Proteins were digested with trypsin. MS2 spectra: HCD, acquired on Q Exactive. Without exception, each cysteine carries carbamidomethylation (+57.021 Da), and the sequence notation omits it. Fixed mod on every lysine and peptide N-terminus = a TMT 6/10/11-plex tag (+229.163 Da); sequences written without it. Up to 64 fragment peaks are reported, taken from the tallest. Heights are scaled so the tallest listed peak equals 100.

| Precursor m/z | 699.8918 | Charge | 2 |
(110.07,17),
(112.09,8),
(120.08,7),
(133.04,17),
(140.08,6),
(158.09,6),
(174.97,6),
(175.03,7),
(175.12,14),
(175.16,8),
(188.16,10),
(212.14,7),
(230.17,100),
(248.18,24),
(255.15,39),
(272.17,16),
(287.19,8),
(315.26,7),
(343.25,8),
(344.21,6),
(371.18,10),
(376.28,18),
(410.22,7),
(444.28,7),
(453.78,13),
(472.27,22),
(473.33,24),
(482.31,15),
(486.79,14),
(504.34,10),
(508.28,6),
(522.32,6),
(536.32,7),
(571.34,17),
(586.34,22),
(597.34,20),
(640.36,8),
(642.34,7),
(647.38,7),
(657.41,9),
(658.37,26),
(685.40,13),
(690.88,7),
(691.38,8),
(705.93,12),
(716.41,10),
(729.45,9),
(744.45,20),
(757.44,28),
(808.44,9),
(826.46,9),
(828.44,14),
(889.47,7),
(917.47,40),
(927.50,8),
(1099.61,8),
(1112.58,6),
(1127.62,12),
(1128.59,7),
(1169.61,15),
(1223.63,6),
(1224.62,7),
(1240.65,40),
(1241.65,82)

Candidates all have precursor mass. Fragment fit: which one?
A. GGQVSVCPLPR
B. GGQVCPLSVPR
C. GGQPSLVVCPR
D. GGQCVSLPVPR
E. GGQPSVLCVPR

Candidate A. Per candidate, the matched b and y ions number 15 for A, 10 for B, 8 for C, 8 for D and 8 for E.

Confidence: 99%
Peak annotations:
R-NH3 immonium: 112.09
C(cam) immonium: 133.04
y1-NH3: 158.09
y1: 175.12
tag ion: 230.17
y2-NH3: 255.15
y2: 272.17
b1: 287.19
b2: 344.21
int. CPL: 371.18
a3: 444.28
b3: 472.27
y4: 482.31
b4: 571.34
b5-H2O: 640.36
y5: 642.34
b5: 658.37
prec-H2O²⁺: 690.88
prec-NH3²⁺: 691.38
a6: 729.45
b6: 757.44
y7: 828.44
b7: 917.47
y8: 927.50
a9: 1099.61
y10: 1112.58
b9: 1127.62